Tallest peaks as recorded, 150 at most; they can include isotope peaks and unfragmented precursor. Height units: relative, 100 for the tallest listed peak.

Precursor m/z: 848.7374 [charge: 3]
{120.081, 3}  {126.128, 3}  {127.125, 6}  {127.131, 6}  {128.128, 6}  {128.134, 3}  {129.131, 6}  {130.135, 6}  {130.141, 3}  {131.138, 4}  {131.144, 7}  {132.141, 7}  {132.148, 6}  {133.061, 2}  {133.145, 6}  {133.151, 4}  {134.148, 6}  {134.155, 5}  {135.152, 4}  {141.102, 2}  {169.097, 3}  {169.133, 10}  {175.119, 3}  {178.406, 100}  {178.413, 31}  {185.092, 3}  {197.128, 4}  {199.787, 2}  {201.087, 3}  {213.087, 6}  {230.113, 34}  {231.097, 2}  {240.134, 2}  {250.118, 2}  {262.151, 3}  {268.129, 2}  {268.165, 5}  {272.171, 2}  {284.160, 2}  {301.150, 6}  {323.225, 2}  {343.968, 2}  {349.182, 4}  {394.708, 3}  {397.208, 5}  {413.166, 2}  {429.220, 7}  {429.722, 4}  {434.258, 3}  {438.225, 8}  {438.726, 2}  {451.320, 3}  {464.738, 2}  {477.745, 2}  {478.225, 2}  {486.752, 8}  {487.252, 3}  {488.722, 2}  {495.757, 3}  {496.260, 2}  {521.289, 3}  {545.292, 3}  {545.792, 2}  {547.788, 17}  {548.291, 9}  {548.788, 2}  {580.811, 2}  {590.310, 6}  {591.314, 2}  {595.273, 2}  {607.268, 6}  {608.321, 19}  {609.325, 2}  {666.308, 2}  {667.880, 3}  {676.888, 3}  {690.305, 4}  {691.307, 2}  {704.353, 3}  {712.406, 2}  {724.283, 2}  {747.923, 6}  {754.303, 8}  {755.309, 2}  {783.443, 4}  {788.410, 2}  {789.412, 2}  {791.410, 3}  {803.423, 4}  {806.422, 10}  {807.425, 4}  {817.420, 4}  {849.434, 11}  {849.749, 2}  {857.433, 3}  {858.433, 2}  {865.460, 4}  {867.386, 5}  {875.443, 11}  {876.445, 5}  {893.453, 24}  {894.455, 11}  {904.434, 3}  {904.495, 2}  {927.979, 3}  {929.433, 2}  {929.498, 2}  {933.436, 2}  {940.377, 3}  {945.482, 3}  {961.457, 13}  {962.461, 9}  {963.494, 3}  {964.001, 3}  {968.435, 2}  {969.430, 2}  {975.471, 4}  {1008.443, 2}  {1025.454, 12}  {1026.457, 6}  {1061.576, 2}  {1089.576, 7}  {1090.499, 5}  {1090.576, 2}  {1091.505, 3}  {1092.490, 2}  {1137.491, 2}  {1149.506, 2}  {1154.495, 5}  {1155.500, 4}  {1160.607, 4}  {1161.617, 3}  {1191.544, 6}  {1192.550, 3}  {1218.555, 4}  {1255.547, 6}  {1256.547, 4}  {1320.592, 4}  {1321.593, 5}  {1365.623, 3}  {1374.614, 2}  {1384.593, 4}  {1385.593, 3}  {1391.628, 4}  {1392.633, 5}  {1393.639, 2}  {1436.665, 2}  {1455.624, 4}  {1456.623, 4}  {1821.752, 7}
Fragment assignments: 126.128 reporter ion, 127.125 reporter ion, 127.131 reporter ion, 128.128 reporter ion, 128.134 reporter ion, 129.131 reporter ion, 130.135 reporter ion, 130.141 reporter ion, 131.138 reporter ion, 131.144 reporter ion, 132.141 reporter ion, 132.148 reporter ion, 133.145 reporter ion, 133.151 reporter ion, 134.148 reporter ion, 134.155 reporter ion, 135.152 reporter ion, 175.119 y1, 262.151 y2, 268.165 internal-PVA, 284.160 internal-SPV, 349.182 y3, 397.208 internal-PVAE, 434.258 b1, 478.225 y4, 521.289 b2, 590.310 b3-H2O, 591.314 b3-H2O+i, 607.268 y5, 608.321 b3, 609.325 b3+i, 690.305 y6-CH4SO, 691.307 y6-CH4SO+i, 754.303 y6, 755.309 y6+i, 788.410 b5-H2O, 789.412 b5-H2O+i, 806.422 b5, 807.425 b5+i, 865.460 a6, 867.386 y7, 875.443 b6-H2O, 876.445 b6-H2O+i, 893.453 b6, 894.455 b6+i, 904.434 y8-CH4SO, 961.457 y9-CH4SO, 962.461 y9-CH4SO+i, 968.435 y8, 969.430 y8+i, 1025.454 y9, 1026.457 y9+i, 1061.576 a8, 1089.576 b8, 1090.499 y10-CH4SO, 1090.576 b8+i, 1091.505 y10-CH4SO+i, 1154.495 y10, 1155.500 y10+i, 1160.607 b9, 1161.617 b9+i, 1191.544 y11-CH4SO, 1192.550 y11-CH4SO+i, 1255.547 y11, 1256.547 y11+i, 1320.592 y12-CH4SO, 1321.593 y12-CH4SO+i, 1384.593 y12, 1385.593 y12+i, 1391.628 y13-CH4SO, 1392.633 y13-CH4SO+i, 1393.639 y13-CH4SO+2i, 1455.624 y13, 1456.623 y13+i
Interpretation: (+304.21)-ESSPTSPVAETEGTIM(+15.99)EESSR
P(correct): 99%
Modified residues: a TMTpro tag on the N-terminus and oxidation on M16
Monoisotopic mass: 2543.1869 Da
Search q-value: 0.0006
Protein: E3 ubiquitin-protein ligase UBR2 (UBR2, Q8IWV8)
Protein's organism: Homo sapiens
Order taken from the database: P4-T5, P7-V8

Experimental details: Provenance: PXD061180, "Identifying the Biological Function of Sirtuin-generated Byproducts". The material is from Homo sapiens. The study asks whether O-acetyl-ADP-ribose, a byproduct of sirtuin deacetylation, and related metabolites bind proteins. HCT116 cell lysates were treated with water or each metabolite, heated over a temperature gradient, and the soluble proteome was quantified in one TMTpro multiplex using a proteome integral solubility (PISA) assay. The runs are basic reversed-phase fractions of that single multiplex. Sample details: strain: HCT116; material: cell lysate; extract: soluble fraction after 48-58 °C heat gradient; multiplexed treatments: water control, O-acetyl-ADP-ribose, ADP-ribose, nicotinamide, NAD, AMP (1 mM each). Digestion: trypsin. Recorded with HCD fragmentation (instrument: Orbitrap Fusion Lumos).